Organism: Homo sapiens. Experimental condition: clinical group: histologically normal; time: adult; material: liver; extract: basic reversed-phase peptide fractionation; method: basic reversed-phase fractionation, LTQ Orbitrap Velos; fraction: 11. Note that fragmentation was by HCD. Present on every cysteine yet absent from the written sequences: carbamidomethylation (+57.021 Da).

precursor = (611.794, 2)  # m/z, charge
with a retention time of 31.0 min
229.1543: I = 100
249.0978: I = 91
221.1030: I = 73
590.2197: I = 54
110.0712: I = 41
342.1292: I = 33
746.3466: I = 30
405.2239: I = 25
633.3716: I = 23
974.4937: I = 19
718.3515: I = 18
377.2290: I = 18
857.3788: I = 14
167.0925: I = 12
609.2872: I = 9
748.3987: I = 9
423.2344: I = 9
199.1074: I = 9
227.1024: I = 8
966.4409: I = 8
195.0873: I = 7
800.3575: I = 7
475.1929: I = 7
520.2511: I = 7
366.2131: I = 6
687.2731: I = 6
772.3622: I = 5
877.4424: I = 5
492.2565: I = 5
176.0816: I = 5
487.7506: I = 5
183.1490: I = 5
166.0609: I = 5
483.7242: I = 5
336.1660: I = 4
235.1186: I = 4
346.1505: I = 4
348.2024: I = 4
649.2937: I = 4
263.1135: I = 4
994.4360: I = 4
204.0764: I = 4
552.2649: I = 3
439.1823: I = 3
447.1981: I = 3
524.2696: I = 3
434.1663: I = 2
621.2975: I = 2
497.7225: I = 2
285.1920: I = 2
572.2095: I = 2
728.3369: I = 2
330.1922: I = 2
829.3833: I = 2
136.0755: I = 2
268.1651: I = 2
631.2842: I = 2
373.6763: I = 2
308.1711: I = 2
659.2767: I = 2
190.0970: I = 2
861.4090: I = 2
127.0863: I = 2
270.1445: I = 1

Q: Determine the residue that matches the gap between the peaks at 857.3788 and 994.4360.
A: The difference is 137.0572, which corresponds to histidine (H), residue mass 137.0589.

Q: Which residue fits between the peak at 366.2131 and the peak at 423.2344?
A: The spacing of 57.0213 matches glycine (G), whose residue mass is 57.0215.

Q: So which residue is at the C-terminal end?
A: Leucine or isoleucine, written L/I.

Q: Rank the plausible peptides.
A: (-17.03)-QHPEDPIGHPI
Reliability: 99%

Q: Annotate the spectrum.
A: 229.1543 is y2, 366.2131 is y3, 423.2344 is y4, 633.3716 is y6, 748.3987 is y7, 877.4424 is y8, 974.4937 is y9, 487.7506 is y9²⁺, 249.0978 is b2, 346.1505 is b3, 475.1929 is b4, 590.2197 is b5, 687.2731 is b6, 800.3575 is b7, 857.3788 is b8, 994.4360 is b9, 497.7225 is b9²⁺, 348.2024 is y3-H2O, 405.2239 is y4-H2O, 572.2095 is b5-H2O, 221.1030 is a2, 447.1981 is a4, 659.2767 is a6, 772.3622 is a7, 829.3833 is a8, 966.4409 is a9, 167.0925 is internal GH-CO, 195.0873 is internal GH, 199.1074 is internal PE-CO, 227.1024 is internal PE, 235.1186 is internal HP, 268.1651 is internal PIG, 308.1711 is internal IGH, 342.1292 is internal PED, 439.1823 is internal PEDP, 552.2649 is internal PEDPI, 609.2872 is internal PEDPIG, 110.0712 is H immonium

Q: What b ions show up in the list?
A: b2, b3, b4, b5, b6, b7, b8 and b9.

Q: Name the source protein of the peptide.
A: Aldehyde oxidase (AOX1, Q06278), residues 574 to 584.

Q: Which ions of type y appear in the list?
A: y2, y3, y4, y6, y7, y8 and y9.

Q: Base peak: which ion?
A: That peak, m/z 229.1543, is y2: the last 2 residues (PI), charge 1+.